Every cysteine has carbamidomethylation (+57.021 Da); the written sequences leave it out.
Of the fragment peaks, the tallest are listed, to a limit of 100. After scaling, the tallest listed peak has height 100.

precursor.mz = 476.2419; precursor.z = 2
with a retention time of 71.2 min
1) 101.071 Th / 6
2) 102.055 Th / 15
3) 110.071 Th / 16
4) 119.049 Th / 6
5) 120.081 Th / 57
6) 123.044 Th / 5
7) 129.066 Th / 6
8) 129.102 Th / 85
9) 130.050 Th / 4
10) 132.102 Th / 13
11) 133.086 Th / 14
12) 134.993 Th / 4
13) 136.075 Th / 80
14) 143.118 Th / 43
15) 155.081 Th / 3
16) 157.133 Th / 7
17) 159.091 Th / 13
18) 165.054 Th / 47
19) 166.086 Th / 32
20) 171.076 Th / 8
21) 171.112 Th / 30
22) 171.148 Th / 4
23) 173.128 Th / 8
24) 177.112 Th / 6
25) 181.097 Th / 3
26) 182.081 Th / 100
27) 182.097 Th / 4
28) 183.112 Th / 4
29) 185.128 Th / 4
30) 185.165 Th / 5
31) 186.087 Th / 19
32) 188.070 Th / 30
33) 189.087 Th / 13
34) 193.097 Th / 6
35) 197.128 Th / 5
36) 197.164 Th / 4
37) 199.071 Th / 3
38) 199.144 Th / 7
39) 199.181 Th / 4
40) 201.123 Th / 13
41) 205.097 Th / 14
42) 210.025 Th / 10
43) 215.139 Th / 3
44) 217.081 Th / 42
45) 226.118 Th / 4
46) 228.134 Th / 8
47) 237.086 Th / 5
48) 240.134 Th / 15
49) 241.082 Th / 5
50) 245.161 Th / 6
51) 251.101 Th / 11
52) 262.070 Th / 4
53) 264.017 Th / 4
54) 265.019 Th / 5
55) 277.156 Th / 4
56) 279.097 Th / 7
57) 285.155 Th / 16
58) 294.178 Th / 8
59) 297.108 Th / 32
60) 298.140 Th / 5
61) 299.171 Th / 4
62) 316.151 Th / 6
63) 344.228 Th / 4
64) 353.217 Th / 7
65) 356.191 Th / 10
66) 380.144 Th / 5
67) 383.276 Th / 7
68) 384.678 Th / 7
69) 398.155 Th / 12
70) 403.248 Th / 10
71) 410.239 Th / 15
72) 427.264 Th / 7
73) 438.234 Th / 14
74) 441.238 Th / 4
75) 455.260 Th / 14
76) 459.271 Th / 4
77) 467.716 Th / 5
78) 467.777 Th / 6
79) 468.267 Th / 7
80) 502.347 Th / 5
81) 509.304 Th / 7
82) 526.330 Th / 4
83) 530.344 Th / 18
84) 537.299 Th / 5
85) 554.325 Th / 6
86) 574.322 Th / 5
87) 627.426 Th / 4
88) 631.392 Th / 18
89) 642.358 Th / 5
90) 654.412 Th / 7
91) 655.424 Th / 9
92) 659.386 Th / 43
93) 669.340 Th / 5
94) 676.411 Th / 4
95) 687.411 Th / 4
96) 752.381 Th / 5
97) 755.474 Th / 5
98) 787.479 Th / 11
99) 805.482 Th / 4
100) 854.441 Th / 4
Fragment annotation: 182.081 -> y1+, 297.108 -> y2+, 398.155 -> y3+, 171.112 -> b2+, 228.134 -> b3+, 356.191 -> b4+, 455.260 -> b5+, 554.325 -> b6+, 279.097 -> y2-H2O+, 380.144 -> y3-H2O+, 438.234 -> b5-NH3+, 537.299 -> b6-NH3+, 143.118 -> a2+, 427.264 -> a5+, 526.330 -> a6+, 285.155 -> internal GQV, 298.140 -> internal VTD-H2O, 299.171 -> internal LGQ, 316.151 -> internal VTD, 101.071 -> Imm-Q, 136.075 -> Imm-Y
Proposed peptide: GLGQVVTDY, 99%
Chemical formula: C42H66N10O15; Calculated mass: 950.4709 Da; Mass error: -1.7 ppm; Share of listed intensity explained: 33%; Backbone bonds with an ion: 7 of 8
Likely co-fragmented peptide: RLIFEKF (2+), giving 166.086 -> y1+, 294.178 -> y2+, 383.276 -> b3+, 530.344 -> b4+, 659.386 -> b5+, 787.479 -> b6+

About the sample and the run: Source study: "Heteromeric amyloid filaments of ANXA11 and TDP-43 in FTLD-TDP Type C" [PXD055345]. Species of origin: Homo sapiens. Recorded for this sample: material: prefrontal cortex, sarkosyl-insoluble filament extract; clinical group: FTLD-TDP type C; extract: sarkosyl-insoluble, chymotrypsin digest; fraction: 1. Proteins were cut into peptides with chymotrypsin. Fragmentation was carried out by HCD, with Q Exactive Plus as the instrument.